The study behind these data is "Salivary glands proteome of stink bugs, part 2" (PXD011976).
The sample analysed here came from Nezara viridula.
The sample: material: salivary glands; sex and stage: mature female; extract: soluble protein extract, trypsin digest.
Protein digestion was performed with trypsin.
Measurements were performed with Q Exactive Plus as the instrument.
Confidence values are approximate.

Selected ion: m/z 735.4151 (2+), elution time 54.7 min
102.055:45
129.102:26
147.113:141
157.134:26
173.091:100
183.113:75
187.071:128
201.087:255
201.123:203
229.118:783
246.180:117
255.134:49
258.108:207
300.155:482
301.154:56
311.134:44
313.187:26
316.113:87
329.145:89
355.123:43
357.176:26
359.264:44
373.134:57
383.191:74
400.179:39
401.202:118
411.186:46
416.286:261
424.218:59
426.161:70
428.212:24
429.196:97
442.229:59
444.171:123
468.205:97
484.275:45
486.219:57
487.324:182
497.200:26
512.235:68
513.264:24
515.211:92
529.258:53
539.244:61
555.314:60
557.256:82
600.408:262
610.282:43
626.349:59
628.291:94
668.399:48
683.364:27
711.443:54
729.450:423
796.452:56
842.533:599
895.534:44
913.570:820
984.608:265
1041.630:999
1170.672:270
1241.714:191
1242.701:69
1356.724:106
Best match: LDAEGAALELAGLVK (almost certain)
PTMs: none
Molecular formula: C65H112N16O22
Calculated monoisotopic mass: 1468.8137 Da
Mass error: +1.3 ppm
Share of listed intensity explained: 85%
Bond coverage: 14 of 14
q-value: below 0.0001
Protein's organism: Nezara viridula
Stretches of unproven order: none
Ion assignments: 102.055 imm E, 129.102 y1-H2O, 147.113 y1, 173.091 int AE-CO, 187.071 int DA, 201.087 int AE, 201.123 a2, 229.118 b2, 246.180 y2, 258.108 int AEG, 300.155 b3, 313.187 int GAAL, 316.113 int DAE, 329.145 int AEGA, 359.264 y3, 373.134 int DAEG, 401.202 a4, 411.186 b4-H2O, 416.286 y4, 429.196 b4, 468.205 b5-H2O, 486.219 b5, 487.324 y5, 529.258 a6, 539.244 b6-H2O, 557.256 b6, 600.408 y6, 610.282 b7-H2O, 628.291 b7, 711.443 y7-H2O, 729.450 y7, 842.533 y8, 913.570 y9, 984.608 y10, 1041.630 y11, 1170.672 y12, 1241.714 y13, 1356.724 y14